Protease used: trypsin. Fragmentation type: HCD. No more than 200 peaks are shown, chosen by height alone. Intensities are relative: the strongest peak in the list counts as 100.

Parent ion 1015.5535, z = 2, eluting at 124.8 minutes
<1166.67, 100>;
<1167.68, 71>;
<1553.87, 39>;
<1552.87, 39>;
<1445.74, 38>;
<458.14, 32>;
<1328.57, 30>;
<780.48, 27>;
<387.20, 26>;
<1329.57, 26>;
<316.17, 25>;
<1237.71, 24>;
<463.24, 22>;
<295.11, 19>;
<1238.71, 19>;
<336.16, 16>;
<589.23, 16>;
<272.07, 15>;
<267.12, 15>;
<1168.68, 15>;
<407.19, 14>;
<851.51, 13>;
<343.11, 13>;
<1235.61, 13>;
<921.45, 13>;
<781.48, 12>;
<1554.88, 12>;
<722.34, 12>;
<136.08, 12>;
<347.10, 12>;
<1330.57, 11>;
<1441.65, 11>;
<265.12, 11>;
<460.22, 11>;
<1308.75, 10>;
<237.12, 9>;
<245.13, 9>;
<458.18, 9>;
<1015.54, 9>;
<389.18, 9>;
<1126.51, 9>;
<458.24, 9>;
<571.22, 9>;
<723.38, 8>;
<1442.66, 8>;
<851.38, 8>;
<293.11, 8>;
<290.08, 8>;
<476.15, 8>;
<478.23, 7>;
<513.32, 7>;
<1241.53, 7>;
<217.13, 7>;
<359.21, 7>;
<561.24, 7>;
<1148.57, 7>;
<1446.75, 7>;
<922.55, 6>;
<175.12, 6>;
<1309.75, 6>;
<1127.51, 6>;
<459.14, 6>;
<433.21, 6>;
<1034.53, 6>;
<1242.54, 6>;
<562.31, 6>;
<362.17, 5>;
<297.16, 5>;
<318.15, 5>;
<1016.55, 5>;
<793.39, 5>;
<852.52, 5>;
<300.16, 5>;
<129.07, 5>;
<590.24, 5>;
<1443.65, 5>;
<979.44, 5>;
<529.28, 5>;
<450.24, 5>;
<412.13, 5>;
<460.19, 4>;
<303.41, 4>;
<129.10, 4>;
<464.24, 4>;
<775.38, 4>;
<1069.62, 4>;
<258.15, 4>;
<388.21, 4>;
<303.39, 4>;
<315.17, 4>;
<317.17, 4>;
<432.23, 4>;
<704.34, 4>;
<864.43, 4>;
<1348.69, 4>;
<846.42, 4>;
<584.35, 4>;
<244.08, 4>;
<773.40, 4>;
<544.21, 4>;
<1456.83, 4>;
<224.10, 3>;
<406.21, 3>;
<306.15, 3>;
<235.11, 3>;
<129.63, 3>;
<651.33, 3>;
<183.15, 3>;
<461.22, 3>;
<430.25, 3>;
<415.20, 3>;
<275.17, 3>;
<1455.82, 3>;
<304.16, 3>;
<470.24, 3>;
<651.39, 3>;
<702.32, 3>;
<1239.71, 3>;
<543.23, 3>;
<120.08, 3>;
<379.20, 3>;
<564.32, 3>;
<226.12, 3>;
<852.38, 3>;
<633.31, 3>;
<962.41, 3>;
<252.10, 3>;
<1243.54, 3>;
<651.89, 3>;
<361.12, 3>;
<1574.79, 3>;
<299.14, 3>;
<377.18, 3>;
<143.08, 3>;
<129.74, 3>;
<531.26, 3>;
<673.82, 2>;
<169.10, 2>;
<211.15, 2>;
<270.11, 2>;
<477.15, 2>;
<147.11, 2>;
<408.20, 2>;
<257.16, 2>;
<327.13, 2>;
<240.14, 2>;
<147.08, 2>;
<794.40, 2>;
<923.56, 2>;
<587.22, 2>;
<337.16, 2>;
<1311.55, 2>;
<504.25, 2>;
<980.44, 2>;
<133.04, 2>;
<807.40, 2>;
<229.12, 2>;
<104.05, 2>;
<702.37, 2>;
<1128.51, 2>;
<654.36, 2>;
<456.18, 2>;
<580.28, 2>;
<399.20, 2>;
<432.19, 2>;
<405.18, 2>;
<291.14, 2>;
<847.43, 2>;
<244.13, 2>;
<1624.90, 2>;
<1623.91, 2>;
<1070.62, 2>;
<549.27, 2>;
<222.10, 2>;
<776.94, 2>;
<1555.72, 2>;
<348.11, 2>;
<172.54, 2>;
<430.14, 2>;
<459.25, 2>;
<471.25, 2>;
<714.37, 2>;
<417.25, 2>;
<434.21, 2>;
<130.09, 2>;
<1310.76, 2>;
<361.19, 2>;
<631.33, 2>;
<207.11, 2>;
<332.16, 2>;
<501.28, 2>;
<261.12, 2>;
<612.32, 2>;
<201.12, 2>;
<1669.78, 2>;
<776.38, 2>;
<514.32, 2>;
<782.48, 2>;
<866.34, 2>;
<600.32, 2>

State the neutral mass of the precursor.
The m/z less the proton mass (1.00728), all multiplied by 2, is 2029.092 Da.

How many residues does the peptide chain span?
The peptide is 21 residues long.

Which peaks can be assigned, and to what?
y1 +R 175.12
y5 513.32
y6 +A 584.35
y8 +PV 780.48
y9 +A 851.51
y10 +A 922.55
y11 +F 1069.62
y12 +P 1166.67
y13 +A 1237.71
y14 +A 1308.75
y15 +F 1455.82
y16 +P 1552.87
y16++ 776.94
y17 +A 1623.91
b2 +TY 265.12
b3 +A 336.16
b4 +A 407.19
b5 +A 478.23
b8 +PFA 793.39
b9 +A 864.43
b3-H2O 318.15
b4-H2O 389.18
b5-H2O 460.22
b7-H2O 704.34
b8-H2O 775.38
b9-H2O 846.42
a2 237.12
a4 379.20
a5 450.24
int(AAP) 240.14
int(YAA) 306.15
int(APF) 316.17
int(YAAA) 377.18
int(AAPF) 387.20
int(PFAAPF) 631.33
F immonium 120.08
Y immonium 136.08
int(APF) 13C 317.17
b3 13C 337.16
int(AAPF) 13C 388.21
b4 13C 408.20
b5-H2O 13C 461.22
y5 13C 514.32
b8-H2O 13C 776.38
y8 13C 781.48
y8 13C2 782.48
b8 13C 794.40
b9-H2O 13C 847.43
y9 13C 852.52
y10 13C 923.56
y11 13C 1070.62
y12 13C 1167.68
y12 13C2 1168.68
y13 13C 1238.71
y13 13C2 1239.71
y14 13C 1309.75
y14 13C2 1310.76
y15 13C 1456.83
y16 13C 1553.87
y16 13C2 1554.88

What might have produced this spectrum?
TYAAAPFAAPFAAPVAPVAAR [99%]

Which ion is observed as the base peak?
m/z 1166.67 represents y12, namely the last 12 residues (PFAAPVAPVAAR), charge 1+.

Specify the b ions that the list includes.
b2, b3, b4, b5, b8 and b9.